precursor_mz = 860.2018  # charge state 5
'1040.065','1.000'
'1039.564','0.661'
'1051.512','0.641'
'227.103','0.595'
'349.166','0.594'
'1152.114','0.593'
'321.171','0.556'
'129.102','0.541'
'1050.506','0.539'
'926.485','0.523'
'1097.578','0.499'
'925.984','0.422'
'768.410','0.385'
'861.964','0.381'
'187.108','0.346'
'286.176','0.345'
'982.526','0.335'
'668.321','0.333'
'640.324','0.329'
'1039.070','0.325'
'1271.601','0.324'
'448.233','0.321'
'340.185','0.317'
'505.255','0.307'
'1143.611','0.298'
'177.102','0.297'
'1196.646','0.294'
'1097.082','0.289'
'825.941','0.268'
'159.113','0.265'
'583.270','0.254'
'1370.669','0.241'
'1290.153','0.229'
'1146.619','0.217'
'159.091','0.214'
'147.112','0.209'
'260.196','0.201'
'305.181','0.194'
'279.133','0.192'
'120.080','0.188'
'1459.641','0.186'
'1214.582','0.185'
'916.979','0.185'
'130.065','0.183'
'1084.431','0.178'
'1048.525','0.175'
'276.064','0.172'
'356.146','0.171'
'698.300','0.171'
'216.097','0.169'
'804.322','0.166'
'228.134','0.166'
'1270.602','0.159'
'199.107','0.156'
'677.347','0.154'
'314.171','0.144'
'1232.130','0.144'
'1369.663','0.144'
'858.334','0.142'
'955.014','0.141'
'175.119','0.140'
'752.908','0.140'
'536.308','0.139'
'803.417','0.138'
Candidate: GFTDADNTWEPEENLDC[Carbamidomethyl]PELIEAFLNSQKAGKEKDGTK
How sure: tentative
Lower-ranked matches: none in contention
What each peak is: 120.080 Imm-F; 129.102 y1-H2O; 147.112 y1; 159.091 Imm-W; 177.102 a2; 305.181 y3; 314.171 int(IEA); 340.185 int(PEL); 356.146 int(EPE); 583.270 int(PEENL); 677.347 y6; 698.300 int(PEENLD); 768.410 y21(3+); 804.322 b8-H2O; 825.941 y15(2+); 916.979 y17-H2O(2+); 925.984 y17(2+); 926.485 y17(2+) iso1; 982.526 y18(2+); 1039.070 y19(2+); 1039.564 y19(2+) iso1; 1040.065 y19(2+) iso2; 1143.611 y21-NH3(2+); 1152.114 y21(2+); 1232.130 y22(2+)

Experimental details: Source species: Homo sapiens. Experimental condition: clinical group: histologically normal; time: fetal; material: ovary; extract: basic reversed-phase peptide fractionation; method: basic reversed-phase fractionation, LTQ Orbitrap Elite; fraction: 24. Peptides were produced with trypsin as the protease. Fragmentation was carried out by HCD.